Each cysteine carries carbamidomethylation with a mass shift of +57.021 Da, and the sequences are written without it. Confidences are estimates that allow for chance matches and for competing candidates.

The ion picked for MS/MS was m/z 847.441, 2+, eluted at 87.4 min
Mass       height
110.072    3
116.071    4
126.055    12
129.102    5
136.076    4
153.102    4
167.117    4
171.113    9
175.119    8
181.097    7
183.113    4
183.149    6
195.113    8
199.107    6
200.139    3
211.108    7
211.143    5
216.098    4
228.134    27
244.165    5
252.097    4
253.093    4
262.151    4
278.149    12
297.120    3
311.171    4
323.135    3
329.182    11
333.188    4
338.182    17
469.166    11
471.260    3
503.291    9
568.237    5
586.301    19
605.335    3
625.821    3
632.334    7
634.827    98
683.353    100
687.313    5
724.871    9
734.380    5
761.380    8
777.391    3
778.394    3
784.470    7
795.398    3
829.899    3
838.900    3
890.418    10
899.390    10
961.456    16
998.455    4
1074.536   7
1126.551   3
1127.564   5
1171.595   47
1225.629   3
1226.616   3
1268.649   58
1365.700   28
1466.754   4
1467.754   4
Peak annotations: 167.117 internal PP-CO; 171.113 internal GL; 175.119 y1; 181.097 internal TP-H2O; 183.149 internal PL-CO; 195.113 internal PP; 199.107 internal TP; 200.139 a2; 211.108 b2-NH3; 211.143 internal PL; 216.098 internal NT; 228.134 b2; 262.151 y2; 311.171 b3-H2O; 329.182 b3; 333.188 y3; 503.291 y5; 586.301 y11++; 625.821 y12-H2O++; 632.334 y6; 634.827 y12++; 683.353 y13++; 724.871 y14-H2O++; 761.380 y7; 890.418 y8; 961.456 y9; 1074.536 y10; 1171.595 y11; 1268.649 y12; 1365.700 y13; 1466.754 y14; 1467.754 y14 isotope
What it could be:
1) LNTPPPLAEEEGLASR (0.99)
Modifications: none
Formula: C73H120N20O26
Calculated mass: 1692.8683 Da
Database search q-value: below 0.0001
Protein: Ankyrin-1 (Ank1, Q02357)
Position in protein: 955-970
Order taken from the database: L1-N2, G12-L13

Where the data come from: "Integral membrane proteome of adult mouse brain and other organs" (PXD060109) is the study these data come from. Sample origin: Mus musculus. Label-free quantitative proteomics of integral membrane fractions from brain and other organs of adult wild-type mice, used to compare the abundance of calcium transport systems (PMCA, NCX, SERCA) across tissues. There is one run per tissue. Recorded for this sample: genotype: wild type; material: heart; extract: integral membrane fraction (carbonate-extracted); time: adult. Enzyme: trypsin.